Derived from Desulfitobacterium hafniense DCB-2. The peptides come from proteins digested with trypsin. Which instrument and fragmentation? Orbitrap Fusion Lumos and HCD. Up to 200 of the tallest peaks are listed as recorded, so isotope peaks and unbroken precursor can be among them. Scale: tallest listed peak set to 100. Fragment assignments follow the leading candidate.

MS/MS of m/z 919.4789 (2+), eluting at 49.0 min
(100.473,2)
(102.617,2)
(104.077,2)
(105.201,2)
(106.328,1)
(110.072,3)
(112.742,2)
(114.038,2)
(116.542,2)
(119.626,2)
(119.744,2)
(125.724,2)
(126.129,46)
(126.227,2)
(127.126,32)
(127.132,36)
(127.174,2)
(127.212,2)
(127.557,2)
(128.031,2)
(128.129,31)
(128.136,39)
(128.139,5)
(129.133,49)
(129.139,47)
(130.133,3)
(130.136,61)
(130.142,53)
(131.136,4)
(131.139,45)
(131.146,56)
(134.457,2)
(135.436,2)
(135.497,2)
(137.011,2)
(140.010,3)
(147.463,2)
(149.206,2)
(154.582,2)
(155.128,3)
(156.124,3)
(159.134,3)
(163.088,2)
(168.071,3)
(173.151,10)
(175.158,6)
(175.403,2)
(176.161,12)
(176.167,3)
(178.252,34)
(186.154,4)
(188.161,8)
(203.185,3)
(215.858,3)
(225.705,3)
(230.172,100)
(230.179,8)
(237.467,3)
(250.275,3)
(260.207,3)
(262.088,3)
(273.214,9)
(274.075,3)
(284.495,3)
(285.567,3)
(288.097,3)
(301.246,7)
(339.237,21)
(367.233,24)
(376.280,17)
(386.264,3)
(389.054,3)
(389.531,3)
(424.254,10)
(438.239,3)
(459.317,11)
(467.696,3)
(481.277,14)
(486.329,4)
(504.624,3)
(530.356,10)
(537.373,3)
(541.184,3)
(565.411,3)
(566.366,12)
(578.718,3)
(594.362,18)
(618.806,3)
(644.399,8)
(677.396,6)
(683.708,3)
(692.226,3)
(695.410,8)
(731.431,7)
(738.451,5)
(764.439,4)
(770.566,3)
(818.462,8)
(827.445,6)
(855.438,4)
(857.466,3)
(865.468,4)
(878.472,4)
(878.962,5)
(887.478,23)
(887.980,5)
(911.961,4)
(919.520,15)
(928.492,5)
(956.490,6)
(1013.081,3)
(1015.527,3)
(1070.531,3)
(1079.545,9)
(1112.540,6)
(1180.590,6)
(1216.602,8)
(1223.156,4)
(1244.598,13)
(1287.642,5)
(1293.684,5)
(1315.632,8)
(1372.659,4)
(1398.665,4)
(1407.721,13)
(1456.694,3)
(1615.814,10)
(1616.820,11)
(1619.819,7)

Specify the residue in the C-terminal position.
K (lysine).

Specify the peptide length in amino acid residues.
A total of 13 residues.

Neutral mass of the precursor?
That works out to 1836.943 Da: (m/z − 1.00728) × 2.

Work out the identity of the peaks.
imm(H)	110.072
tag reporter	126.129
tag reporter	127.126
tag reporter	127.132
tag reporter	128.129
tag reporter	128.136
tag reporter	128.139
tag reporter	129.133
tag reporter	129.139
tag reporter	130.133
tag reporter	130.136
tag reporter	130.142
tag reporter	131.136
tag reporter	131.139
tag reporter	131.146
cleaved tag	230.172
a1+	339.237
b1+	367.233
y1+	376.280
b2+	424.254
y2-CH4SO+	459.317
b3+	481.277
y3-CH4SO+	530.356
a4+	566.366
b4+	594.362
y4-CH4SO+	644.399
b5-H2O+	677.396
b5+	695.410
y5-CH4SO+	731.431
y6-CH4SO+	818.462
a6+	827.445
b6+	855.438
precursor-CH4SO++	887.478
precursor-CH4SO++ isotope	887.980
a7+	928.492
b7+	956.490
y8-CH4SO+	1079.545
b9-H2O+	1112.540
y9-CH4SO+	1180.590
a10+	1216.602
b10+	1244.598
a11+	1287.642
y10-CH4SO+	1293.684
b11+	1315.632
y12-CH4SO+	1407.721

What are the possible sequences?
[+229.1629]-HGGLTC[+57.0215]TSSNAM[+15.9949]K[+229.1629]
How sure: secure, 99%

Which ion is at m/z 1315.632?
Assignment for m/z 1315.632: b11+, i.e. the first 11 residues (HGGLTCTSSNA), charge 1+.

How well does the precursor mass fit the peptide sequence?
Calc. m/z 919.4687, error +11.1 ppm.